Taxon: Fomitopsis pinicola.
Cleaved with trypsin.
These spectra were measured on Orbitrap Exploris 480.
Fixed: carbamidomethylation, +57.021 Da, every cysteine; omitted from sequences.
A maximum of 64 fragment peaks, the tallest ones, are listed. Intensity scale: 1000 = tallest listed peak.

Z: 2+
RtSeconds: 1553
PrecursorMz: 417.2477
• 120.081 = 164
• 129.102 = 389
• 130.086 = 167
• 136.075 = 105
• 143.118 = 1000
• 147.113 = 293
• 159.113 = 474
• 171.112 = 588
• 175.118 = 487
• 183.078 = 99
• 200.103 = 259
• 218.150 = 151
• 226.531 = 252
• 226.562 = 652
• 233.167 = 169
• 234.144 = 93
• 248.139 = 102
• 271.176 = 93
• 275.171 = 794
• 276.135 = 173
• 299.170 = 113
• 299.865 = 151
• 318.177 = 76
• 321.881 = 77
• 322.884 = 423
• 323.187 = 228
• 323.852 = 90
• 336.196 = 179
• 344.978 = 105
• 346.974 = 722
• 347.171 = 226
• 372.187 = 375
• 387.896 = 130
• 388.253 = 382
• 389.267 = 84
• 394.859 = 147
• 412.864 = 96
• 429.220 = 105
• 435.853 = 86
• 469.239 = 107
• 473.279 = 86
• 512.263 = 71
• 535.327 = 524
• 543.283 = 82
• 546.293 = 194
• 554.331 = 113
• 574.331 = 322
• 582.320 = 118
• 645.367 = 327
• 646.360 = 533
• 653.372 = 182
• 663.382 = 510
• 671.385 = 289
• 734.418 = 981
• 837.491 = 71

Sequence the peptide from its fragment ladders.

The 2+ precursor at m/z 417.2477 corresponds to a neutral mass of 832.481 Da.

The y ions, taken from the C-terminus, build up from water plus a proton (19.018):
y1 147.113: +128.095 = K
y2 218.150: +71.037 = A
y3 275.171: +57.021 = G
y4 388.253: +113.082 = L/I
y5 535.327: +147.074 = F
y6 663.382: +128.055 = Q
y7 734.418: +71.036 = A
The last y ion falls 99.07 short of MH+, which corresponds to V

We read the b series from the N-terminus, starting from a proton (1.007):
b2 171.112: +170.105 = a gap (could be A + V, or G + L/I, in either order)
b3 299.170: +128.058 = Q

The peptide VAQFIGAK is the match, with a theoretical mass of 832.481 Da. The steps do not tell L from I, so the letters chosen there are not shown by the ladders.

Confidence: 99%
Ion assignments: y1 = 147.113, y2 = 218.150, y3 = 275.171, y4 = 388.253, y5 = 535.327, y6 = 663.382, y7 = 734.418, b2 = 171.112, b3 = 299.170, y1-H2O = 129.102, y1-NH3 = 130.086, y6-NH3 = 646.360, a2 = 143.118, a3 = 271.176, int. AQ = 200.103, int. QF-CO = 248.139, int. QF = 276.135, int. AQF = 347.171, F immonium = 120.081
Probable second peptide in the scan: KADGPLPTANIR (3+), giving y1 = 175.118, b4 = 372.187, b5 = 469.239, y4 = 473.279, y5 = 574.331, b6 = 582.320, y6 = 671.385